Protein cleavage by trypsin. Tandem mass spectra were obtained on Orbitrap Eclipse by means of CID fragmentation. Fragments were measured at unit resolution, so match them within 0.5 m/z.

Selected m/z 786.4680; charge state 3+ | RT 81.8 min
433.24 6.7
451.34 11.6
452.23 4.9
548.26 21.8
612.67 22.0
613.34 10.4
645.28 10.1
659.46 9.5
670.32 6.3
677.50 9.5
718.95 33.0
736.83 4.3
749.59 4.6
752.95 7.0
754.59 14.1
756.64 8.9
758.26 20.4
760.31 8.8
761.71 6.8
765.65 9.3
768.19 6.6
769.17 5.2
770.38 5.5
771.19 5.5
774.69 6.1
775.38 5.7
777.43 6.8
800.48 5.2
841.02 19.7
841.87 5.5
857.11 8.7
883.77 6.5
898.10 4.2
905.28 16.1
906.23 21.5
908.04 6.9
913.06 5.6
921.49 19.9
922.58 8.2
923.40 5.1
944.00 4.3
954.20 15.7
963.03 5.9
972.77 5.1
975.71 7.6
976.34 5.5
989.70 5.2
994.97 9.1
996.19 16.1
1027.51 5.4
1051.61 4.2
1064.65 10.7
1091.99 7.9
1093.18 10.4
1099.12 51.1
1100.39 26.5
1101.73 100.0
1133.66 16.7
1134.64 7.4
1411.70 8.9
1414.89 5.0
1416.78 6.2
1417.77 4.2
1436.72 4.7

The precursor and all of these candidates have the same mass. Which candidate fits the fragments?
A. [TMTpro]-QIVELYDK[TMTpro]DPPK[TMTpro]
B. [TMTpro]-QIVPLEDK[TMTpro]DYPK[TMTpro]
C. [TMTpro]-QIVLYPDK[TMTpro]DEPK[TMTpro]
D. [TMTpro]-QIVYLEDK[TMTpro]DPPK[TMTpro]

Answer: C

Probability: 99%
Peak labels: y1 at 451.34, y1 M+1 at 452.23, y2 at 548.26, b3 at 645.28, y3-H2O at 659.46, y6++ at 670.32, y3 at 677.50, y7++ at 718.95, b4 at 758.26, y4-NH3 at 775.38, y8++ at 800.48, b9++ at 841.02, y9++ at 857.11, b10++ at 905.28, b5 at 921.49, b5 M+1 at 922.58, b11++ or y11-H2O++ at 954.20, y11++ at 963.03, b7 at 1133.66, b7 M+1 at 1134.64, y7 at 1436.72